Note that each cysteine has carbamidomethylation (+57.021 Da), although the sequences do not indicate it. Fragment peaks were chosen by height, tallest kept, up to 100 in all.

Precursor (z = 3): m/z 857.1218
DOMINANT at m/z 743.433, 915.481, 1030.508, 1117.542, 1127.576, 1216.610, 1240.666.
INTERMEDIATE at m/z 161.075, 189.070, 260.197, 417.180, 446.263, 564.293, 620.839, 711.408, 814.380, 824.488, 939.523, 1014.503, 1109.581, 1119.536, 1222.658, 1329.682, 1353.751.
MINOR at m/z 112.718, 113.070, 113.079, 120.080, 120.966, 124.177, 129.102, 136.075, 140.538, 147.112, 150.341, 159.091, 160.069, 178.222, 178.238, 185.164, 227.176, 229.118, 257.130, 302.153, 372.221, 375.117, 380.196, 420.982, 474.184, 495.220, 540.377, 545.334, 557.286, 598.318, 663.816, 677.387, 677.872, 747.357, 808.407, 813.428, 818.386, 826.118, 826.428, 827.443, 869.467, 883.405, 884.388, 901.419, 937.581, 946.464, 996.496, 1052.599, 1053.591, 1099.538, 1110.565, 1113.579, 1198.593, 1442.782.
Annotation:
ion	m/z
y_1-H2O	129.10
y_1	147.11
a_2	161.08
b_2	189.07
internal-LI	227.18
internal-LD	229.12
y_2	260.20
b_3	302.15
y_7++	372.22
internal-SDGD	375.12
b_4	417.18
y_4	446.26
y_5	545.33
internal-PNSVSL	598.32
y_7	743.43
b_8	814.38
b_9-H2O	883.41
b_9-NH3	884.39
b_9	901.42
y_9	915.48
b_10-H2O	996.50
b_10	1014.50
y_10	1030.51
y_11-H2O	1099.54
b_11-H2O	1109.58
b_11-NH3	1110.57
y_11	1117.54
b_11	1127.58
y_12-H2O	1198.59
y_12	1216.61
b_12-H2O	1222.66
b_12	1240.67
y_13	1329.68
b_13	1353.75
y_14	1442.78
Possible identities:
1. GMLDPNSVSLIILVSDGDPTVGELK	0.99
Mods: none
Chemical formula: C112H189N27O39S
Intensity explained: 73%
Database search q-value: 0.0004
Termini: one end was not made by the enzyme

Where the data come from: Cleavage enzyme: trypsin. These are HCD spectra acquired on Orbitrap Fusion Lumos.